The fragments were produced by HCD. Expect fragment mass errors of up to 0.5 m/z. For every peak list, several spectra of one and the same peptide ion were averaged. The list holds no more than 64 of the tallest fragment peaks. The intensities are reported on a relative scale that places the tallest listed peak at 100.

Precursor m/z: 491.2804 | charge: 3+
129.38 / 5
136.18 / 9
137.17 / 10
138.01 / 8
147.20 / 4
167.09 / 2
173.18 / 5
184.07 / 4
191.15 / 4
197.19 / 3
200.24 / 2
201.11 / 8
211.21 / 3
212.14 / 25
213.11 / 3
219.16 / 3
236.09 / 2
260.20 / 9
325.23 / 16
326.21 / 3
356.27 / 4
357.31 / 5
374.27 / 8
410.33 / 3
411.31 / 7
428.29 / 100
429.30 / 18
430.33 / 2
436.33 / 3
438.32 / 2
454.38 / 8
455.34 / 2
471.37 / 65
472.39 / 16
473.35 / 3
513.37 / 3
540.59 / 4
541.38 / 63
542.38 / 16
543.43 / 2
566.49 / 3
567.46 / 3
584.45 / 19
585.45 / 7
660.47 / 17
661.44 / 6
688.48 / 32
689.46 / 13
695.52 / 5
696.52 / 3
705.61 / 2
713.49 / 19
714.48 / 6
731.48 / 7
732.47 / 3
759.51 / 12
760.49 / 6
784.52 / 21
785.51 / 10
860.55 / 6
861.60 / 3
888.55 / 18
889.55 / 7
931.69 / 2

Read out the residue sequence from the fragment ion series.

Precursor record: m/z 491.2804 | charge 3+ | neutral mass 1470.819 Da.

y ladder from the C-terminus, baseline water + proton = 19.018:
y1 147.20: +128.18 = K/Q
y2 260.20: +113.00 = L/I
y3 374.27: +114.07 = N
y4 471.37: +97.10 = P
y5 584.45: +113.08 = L/I
y6 713.49: +129.04 = E
y7 784.52: +71.03 = A
y8 931.69: +147.17 = F
Step from the final y ion to the whole peptide (MH+): 540.14 = a gap that this step does not resolve

b-ion ladder, read starting at the N-terminus, from a single proton (1.007):
b(n) 428.29: +427.28 = a gap that this step does not resolve
b(n) 541.38: +113.09 = L/I
b(n) 688.48: +147.10 = F
b(n) 759.51: +71.03 = A
b(n) 888.55: +129.04 = E

Sequence with mass gaps: [427.28 Da]LFAELPNL(K/Q). L is written for L/I.

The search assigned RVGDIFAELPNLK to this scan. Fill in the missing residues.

The gap of 427.28 is RVGD, calculated 427.218.
Its calculated mass is 1470.819 Da, and the precursor gives 1470.819.

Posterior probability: 99%
Fragment matches:
b4 428.29
y4 471.37
b5 541.38
b6 688.48
y7 784.52
y6 713.49
y5 584.45
b4 iso1 429.30
b8 888.55
a6 660.47
y4 iso1 472.39
b5 iso1 542.38
b6 iso1 689.46
b7 759.51
y7 iso1 785.51
y2 260.20
y4-NH3 454.38
y3 374.27
y5 iso1 585.45
b4-NH3 411.31
b8 iso1 889.55
y6 iso1 714.48
b7 iso1 760.49
y6-H2O 695.52
y3-H2O 356.27
y1 147.20
b4-H2O 410.33
y6-H2O iso1 696.52
y8 931.69
y4-NH3 iso1 455.34